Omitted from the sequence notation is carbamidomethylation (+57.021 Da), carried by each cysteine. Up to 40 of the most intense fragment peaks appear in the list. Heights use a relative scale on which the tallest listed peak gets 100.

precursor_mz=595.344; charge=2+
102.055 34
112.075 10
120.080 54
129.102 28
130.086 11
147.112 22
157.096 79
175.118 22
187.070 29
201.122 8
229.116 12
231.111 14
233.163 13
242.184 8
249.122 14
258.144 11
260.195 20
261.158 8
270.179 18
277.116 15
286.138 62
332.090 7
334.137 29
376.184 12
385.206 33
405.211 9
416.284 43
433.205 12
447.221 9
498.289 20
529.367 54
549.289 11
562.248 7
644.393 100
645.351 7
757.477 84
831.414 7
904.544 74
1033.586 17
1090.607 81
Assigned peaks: y1 (147.112), y2 (260.195), y3 (416.284), y4 (529.367), y5 (644.393), y6 (757.477), y7 (904.544), y8 (1033.586), y9 (1090.607), b2 (157.096), b3 (286.138), b4 (433.205), y1-NH3 (130.086), y2-H2O (242.184), a2 (129.102), a3 (258.144), a4 (405.211), int GE (187.070), int LD-CO (201.122), int LD (229.116), int FL-CO (233.163), int EF-CO (249.122), int FL (261.158), int LK[+27.9949] (270.179), int EF (277.116), int GEF (334.137), int FLD (376.184), int DLK[+27.9949] (385.206), int GEFL (447.221), int LDLK[+27.9949] (498.289), immonium E (102.055), immonium F (120.080)
Potential peptides:
* VGEFLDLK[+27.9949]LK [0.90]
PTMs: formylation on K8
Theoretical neutral mass: 1188.6754 Da
Share of listed intensity explained: 92%
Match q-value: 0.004
Residues the ladder does not order: none

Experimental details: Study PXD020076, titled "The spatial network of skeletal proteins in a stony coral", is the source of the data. Taxonomy: Stylophora pistillata. Recorded for this sample: material: skeleton (cleaned skeletal powder); treatment: BS3 cross-linking; extract: EDTA-insoluble skeletal organic matrix. Digestion protease: trypsin. The data come from Q Exactive HF.